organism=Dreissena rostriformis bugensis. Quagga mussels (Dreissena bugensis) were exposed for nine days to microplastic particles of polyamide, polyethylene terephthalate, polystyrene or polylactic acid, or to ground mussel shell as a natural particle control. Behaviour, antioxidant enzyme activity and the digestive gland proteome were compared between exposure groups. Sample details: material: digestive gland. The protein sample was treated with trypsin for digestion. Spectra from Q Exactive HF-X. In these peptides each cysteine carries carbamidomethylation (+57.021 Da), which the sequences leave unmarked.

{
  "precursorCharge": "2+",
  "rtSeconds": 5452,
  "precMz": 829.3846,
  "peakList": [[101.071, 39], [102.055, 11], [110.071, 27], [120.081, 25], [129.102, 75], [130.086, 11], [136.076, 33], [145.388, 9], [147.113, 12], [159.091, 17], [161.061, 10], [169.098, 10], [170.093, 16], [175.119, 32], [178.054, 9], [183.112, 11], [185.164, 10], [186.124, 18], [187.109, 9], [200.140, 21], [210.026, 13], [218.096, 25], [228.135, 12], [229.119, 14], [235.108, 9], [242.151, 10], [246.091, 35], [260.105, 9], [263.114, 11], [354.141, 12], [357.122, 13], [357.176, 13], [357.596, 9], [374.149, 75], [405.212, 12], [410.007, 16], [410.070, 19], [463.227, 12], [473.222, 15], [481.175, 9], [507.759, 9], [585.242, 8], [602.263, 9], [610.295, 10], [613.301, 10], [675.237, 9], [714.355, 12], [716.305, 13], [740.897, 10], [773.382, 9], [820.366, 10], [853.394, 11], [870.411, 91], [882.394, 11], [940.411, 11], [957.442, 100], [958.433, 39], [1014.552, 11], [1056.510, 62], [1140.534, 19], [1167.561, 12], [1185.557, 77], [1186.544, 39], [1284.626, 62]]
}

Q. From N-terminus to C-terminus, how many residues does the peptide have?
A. It has 14 residues.

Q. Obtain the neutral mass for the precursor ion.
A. Subtract 1.00728 from the m/z and multiply the result by 2: 1656.755 Da.

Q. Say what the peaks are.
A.
- y1 +R, 175.119
- y4 +SNS, 463.227
- y5 +F, 610.295
- y7 +PY, 870.411
- y8 +S, 957.442
- y9 +V, 1056.510
- y10 +E, 1185.557
- y11 +V, 1284.626
- b2 +NM, 246.091
- b3 +Q, 374.149
- b4 +V, 473.222
- b5 +E, 602.263
- y8-NH3, 940.411
- b3-NH3, 357.122
- a2, 218.096
- VS-H2O internal, 169.098
- VS internal, 187.109
- QV-CO internal, 200.140
- QV internal, 228.135
- VE internal, 229.119
- FS internal, 235.108
- MQ internal, 260.105
- QVE internal, 357.176
- immonium Q, 101.071
- immonium E, 102.055
- immonium F, 120.081
- immonium Y, 136.076

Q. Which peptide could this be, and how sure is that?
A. {"NMQVEVSPYFSNSR": "confident, 99%"}

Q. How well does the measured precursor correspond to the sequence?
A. Theoretical m/z = 829.3856, thus error = -1.2 ppm.